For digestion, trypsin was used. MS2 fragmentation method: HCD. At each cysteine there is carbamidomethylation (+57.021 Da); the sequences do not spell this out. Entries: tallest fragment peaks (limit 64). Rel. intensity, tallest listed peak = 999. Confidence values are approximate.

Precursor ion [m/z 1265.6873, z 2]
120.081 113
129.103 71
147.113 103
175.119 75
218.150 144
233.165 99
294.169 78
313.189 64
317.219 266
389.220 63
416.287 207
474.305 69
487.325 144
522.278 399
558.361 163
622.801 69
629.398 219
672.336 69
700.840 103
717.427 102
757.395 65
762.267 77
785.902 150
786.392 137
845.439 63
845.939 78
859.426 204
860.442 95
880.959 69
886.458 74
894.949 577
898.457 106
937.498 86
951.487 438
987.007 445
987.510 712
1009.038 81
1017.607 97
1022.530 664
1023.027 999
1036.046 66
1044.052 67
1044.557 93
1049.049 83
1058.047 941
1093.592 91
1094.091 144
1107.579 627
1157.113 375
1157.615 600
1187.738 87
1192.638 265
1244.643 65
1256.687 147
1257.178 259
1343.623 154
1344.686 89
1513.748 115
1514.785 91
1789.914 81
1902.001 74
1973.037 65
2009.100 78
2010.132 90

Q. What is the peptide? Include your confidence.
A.
1. HRLDAGTFGTMGVGLGFAIAAAVVAK [99%]

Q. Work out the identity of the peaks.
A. 120.081 -> F immonium, 129.103 -> y1-H2O, 147.113 -> y1, 218.150 -> y2, 294.169 -> b2, 313.189 -> internal AAAV, 317.219 -> y3, 389.220 -> internal LGFA, 416.287 -> y4, 487.325 -> y5, 522.278 -> b4, 558.361 -> y6, 629.398 -> y7, 672.336 -> b13++, 700.840 -> b14++, 757.395 -> b15++, 785.902 -> b16++, 859.426 -> b17++, 894.949 -> b18++, 898.457 -> b8, 951.487 -> b19++, 987.007 -> b20++, 987.510 -> b20++ 13C, 1017.607 -> y11, 1022.530 -> b21++, 1023.027 -> b21++ 13C, 1049.049 -> b22-H2O++, 1058.047 -> b22++, 1107.579 -> b23++, 1157.113 -> b24++, 1157.615 -> b24++ 13C, 1187.738 -> y13, 1192.638 -> b25++, 1256.687 -> p-H2O++, 1257.178 -> p-NH3++, 1513.748 -> b15, 1902.001 -> b19, 1973.037 -> b20, 2009.100 -> y22

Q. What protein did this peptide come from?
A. 2-hydroxyacyl-CoA lyase 1 (HACL1, Q9UJ83), residues 416 to 441.

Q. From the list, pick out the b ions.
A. b2, b4, b8, b13, b14, b15, b16, b17, b18, b19, b20, b21, b22, b23, b24 and b25.

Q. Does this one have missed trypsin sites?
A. Cleavage was missed after R2, for a total of 1.